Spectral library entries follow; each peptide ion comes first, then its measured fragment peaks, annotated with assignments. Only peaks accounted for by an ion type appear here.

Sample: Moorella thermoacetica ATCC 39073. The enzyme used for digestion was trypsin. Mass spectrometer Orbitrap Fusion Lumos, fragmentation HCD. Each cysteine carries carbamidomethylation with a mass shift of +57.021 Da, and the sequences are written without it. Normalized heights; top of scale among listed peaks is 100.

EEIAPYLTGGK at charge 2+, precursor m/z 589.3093
129.102	1	y1-18
136.076	3	imm Y
141.102	2	internal AP-28
147.113	1	y1
157.134	2	internal IA-28
169.098	2	internal AP
185.128	1	internal IA
204.135	2	y2
215.140	1	internal LT
231.098	19	a2
233.129	8	internal PY-28
241.082	16	b2-18
259.093	35	b2
261.124	8	internal PY
261.156	8	y3
332.159	2	internal APY
344.192	1	y4-18
354.166	25	b3-18
362.204	24	y4
368.206	25	y7(2+)
372.177	7	b3
374.208	6	internal PYL
403.725	3	y8(2+)
425.203	3	b4-18
443.216	1	b4
445.244	2	internal IAPY
475.292	15	y5
532.281	1	internal PYLTG
638.351	12	y6
717.395	5	y7-18
735.405	100	y7
788.427	3	y8-18
806.441	40	y8
919.526	16	y9
Probability: 99%

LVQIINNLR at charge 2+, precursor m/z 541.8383
175.119	8	y1
185.165	55	a2
199.181	6	internal II-28
213.160	19	b2
214.155	10	internal QI-28
227.176	2	internal II
228.135	10	internal VQ
242.151	4	internal QI
288.203	4	y2
306.676	2	y5-17(2+)
315.191	5	y5(2+)
341.219	30	b3
342.179	2	internal INN
355.233	1	internal QII
385.219	2	y3-17
402.246	7	y3
426.308	2	a4
435.761	2	y7(2+)
454.303	4	b4
499.264	5	y4-17
516.289	36	y4
612.348	3	y5-17
629.374	73	y5
742.458	73	y6
853.490	17	y7-17
870.516	100	y7
Probability: 99%

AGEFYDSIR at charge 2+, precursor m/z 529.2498
120.081	16	imm F
129.066	28	b2
136.076	24	imm Y
158.092	5	y1-17
175.119	28	y1
230.114	19	a3
258.109	36	b3
270.190	5	y2-18
271.177	4	y2-17
288.202	7	y2
334.140	5	internal GEF
375.235	45	y3
490.263	65	y4
653.326	100	y5
800.395	92	y6
911.422	7	y7-18
929.438	12	y7
986.458	21	y8
Probability: 99%